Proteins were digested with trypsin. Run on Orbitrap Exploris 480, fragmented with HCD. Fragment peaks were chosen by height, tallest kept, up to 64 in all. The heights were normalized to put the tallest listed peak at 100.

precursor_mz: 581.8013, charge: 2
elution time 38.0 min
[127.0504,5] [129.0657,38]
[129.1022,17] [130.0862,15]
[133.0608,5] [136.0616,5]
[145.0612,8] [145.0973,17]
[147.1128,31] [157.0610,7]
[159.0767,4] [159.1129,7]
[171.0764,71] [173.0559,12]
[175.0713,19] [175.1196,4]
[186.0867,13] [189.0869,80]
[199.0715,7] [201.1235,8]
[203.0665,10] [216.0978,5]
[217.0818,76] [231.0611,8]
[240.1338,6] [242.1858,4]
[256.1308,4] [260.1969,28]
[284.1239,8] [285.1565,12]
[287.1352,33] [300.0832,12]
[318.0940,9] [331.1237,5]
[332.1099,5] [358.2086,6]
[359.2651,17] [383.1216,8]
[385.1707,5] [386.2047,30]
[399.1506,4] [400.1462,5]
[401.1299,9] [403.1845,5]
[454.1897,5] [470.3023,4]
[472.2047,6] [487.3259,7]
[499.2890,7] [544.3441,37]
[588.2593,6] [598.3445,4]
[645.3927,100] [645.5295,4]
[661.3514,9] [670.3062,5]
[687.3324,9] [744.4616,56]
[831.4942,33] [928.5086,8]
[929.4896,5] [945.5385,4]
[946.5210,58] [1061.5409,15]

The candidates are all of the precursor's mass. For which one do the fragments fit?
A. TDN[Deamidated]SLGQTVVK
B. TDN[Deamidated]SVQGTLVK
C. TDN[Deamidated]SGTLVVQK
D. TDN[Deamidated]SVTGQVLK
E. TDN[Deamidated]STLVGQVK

Result: D, TDN[Deamidated]SVTGQVLK.

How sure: 0.99
Fragment ions: 147.1128 [y1+], 260.1969 [y2+], 359.2651 [y3+], 487.3259 [y4+], 544.3441 [y5+], 645.3927 [y6+], 744.4616 [y7+], 831.4942 [y8+], 946.5210 [y9+], 1061.5409 [y10+], 217.0818 [b2+], 332.1099 [b3+], 129.1022 [y1-H2O+], 130.0862 [y1-NH3+], 242.1858 [y2-H2O+], 470.3023 [y4-NH3+], 928.5086 [y9-H2O+], 929.4896 [y9-NH3+], 199.0715 [b2-H2O+], 401.1299 [b4-H2O+], 189.0869 [a2+], 159.0767 [internal TG], 175.0713 [internal N[Deamidated]S-CO], 186.0867 [internal GQ], 201.1235 [internal VT], 203.0665 [internal N[Deamidated]S], 231.0611 [internal DN[Deamidated]], 285.1565 [internal GQV], 287.1352 [internal TGQ], 300.0832 [internal DN[Deamidated]S-H2O], 318.0940 [internal DN[Deamidated]S], 386.2047 [internal VTGQ], 403.1845 [internal N[Deamidated]SVT]